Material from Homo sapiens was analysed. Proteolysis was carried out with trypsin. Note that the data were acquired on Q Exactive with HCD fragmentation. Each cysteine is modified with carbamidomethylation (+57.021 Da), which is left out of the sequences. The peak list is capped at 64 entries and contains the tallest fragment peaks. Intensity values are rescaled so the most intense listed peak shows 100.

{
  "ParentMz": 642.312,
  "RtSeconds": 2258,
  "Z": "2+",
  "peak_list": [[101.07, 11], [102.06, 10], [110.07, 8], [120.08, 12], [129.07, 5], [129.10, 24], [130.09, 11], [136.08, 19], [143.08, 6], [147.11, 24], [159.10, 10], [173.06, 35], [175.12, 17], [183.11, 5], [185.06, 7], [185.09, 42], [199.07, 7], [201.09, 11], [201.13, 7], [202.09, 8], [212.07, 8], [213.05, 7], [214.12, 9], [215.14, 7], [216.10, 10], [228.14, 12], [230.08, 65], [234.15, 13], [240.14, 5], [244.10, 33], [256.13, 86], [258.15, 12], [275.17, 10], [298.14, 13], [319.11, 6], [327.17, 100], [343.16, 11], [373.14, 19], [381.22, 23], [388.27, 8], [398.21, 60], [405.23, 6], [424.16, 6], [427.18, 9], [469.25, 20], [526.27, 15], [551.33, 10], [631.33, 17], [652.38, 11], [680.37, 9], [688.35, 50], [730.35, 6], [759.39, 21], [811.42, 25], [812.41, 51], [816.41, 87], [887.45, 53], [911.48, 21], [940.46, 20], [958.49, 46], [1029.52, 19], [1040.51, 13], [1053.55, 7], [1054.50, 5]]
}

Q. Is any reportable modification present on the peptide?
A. No modification to report.

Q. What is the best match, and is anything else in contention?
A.
1) DGAEVCSAIFSK - almost certain

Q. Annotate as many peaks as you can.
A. E immonium = 102.06, F immonium = 120.08, y1-H2O = 129.10, y1-NH3 = 130.09, y1 = 147.11, b2 = 173.06, a3 = 216.10, y2 = 234.15, b3 = 244.10, internal CSA = 319.11, b4 = 373.14, y3 = 381.22, y6 = 652.38, y7 = 812.41, y8 = 911.48, y9 = 1040.51

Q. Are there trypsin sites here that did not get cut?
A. It has none.

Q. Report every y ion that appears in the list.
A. y1, y2, y3, y6, y7, y8 and y9.

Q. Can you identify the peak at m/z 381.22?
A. m/z 381.22 is due to y3, that is, the last 3 residues (FSK), charge 1+.